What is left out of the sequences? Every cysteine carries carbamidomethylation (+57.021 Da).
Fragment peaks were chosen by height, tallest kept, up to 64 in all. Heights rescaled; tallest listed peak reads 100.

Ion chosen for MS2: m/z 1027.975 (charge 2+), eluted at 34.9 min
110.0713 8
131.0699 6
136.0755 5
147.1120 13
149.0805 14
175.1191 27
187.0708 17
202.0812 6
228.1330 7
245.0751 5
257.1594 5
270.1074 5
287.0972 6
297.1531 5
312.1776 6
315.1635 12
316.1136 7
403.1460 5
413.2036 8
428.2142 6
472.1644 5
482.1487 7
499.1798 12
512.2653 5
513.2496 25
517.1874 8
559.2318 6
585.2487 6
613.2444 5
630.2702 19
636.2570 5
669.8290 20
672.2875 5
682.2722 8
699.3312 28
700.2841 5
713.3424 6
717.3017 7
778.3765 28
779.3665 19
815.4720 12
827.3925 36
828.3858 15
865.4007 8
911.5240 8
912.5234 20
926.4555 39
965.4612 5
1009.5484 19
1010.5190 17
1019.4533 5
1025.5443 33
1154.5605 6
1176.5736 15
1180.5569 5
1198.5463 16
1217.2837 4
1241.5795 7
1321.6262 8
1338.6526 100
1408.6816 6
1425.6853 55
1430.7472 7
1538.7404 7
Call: ADESNLSPSEVVQWSNHR
P(correct): 99%
Next best: n/a
Molecular formula: C86H131N27O32
Theoretical neutral mass: 2053.9453 Da
Intensity explained: 58%
Precursor neutral mass: 2053.935 Da
Order not fixed by the main ion series: A1-D2, P8-S9, E10-V11, S15-N16
Peak annotations: Imm-H = 110.07, y1 = 175.12, b2 = 187.07, SN internal = 202.08, NL internal = 228.13, DE internal = 245.08, SNL-H2O internal = 297.15, y2 = 312.18, SNL internal = 315.16, b3 = 316.11, b4 = 403.15, PSEV internal = 413.20, b5-H2O = 499.18, y4 = 513.25, b5 = 517.19, b6-NH3 = 613.24, b6 = 630.27, y11^2 = 669.83, y5 = 699.33, b7-NH3 = 700.28, y12^2 = 713.34, b7 = 717.30, y6 = 827.39, y7 = 926.46, precursor-NH3^2 = 1019.45, y9 = 1154.56, y11-NH3 = 1321.63, y11 = 1338.65, y12 = 1425.69

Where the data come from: The material is from Homo sapiens. Conditions of this sample: run type: fraction series; strain: HCCLM3; material: cells; health: hepatocellular carcinoma; method: Q Exactive, data-dependent LC-MS/MS. Frag. method: HCD.